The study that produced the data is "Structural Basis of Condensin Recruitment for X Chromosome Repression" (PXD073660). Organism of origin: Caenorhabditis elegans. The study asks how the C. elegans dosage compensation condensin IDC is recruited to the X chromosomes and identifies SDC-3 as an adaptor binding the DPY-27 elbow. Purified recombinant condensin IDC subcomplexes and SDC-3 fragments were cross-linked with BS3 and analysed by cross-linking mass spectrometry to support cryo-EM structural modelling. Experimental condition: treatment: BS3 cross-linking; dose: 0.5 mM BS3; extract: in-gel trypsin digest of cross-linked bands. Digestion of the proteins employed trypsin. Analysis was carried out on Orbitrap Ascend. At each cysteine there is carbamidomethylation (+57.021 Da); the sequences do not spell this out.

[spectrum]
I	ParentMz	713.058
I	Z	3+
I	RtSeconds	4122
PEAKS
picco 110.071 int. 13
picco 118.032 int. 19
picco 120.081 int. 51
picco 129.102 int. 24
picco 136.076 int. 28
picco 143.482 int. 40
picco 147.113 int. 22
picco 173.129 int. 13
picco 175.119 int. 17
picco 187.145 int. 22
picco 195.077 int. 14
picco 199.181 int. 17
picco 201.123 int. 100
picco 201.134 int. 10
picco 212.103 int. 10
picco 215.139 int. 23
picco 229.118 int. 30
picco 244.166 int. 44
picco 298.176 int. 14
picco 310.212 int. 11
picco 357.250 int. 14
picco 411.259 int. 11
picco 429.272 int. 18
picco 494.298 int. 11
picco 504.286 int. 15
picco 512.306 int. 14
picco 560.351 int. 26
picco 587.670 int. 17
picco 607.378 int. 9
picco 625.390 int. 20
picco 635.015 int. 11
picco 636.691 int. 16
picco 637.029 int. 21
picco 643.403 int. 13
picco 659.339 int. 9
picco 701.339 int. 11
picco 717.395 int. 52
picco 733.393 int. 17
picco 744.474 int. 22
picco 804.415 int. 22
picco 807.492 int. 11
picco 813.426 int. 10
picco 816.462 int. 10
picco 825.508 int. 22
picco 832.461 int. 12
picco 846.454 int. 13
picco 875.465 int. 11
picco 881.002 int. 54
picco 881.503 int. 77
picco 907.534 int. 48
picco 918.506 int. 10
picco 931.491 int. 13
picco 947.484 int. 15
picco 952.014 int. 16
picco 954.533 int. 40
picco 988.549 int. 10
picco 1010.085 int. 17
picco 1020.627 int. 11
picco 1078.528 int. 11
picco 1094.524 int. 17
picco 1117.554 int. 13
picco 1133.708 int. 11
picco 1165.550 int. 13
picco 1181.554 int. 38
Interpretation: LTITTILSLSM(+31.99)DVNVM(+15.99)LPK
Reliability: good
Calculated monoisotopic mass: 2136.1422 Da
Protein's organism: Caenorhabditis elegans
Order taken from the database: L1-T2, I3-T4, T5-I6, L7-L9, N14-V15
Peak identities:
* 717.395 = y(6)
* 244.166 = y(2)
* 1181.554 = y(10)
* 129.102 = y(1)-H2O
* 215.139 = b(2)
* 825.508 = b(8)-H2O
* 187.145 = a(2)
* 147.113 = y(1)
* 625.390 = b(6)-H2O
* 429.272 = b(4)
* 1094.524 = y(9)
* 504.286 = y(4)
* 357.250 = y(3)
* 512.306 = b(5)-H2O
* 1117.554 = y(10)-CH4SO
* 931.491 = y(8)
* 643.403 = b(6)
* 411.259 = b(4)-H2O
* 310.212 = b(3)-H2O
* 816.462 = y(7)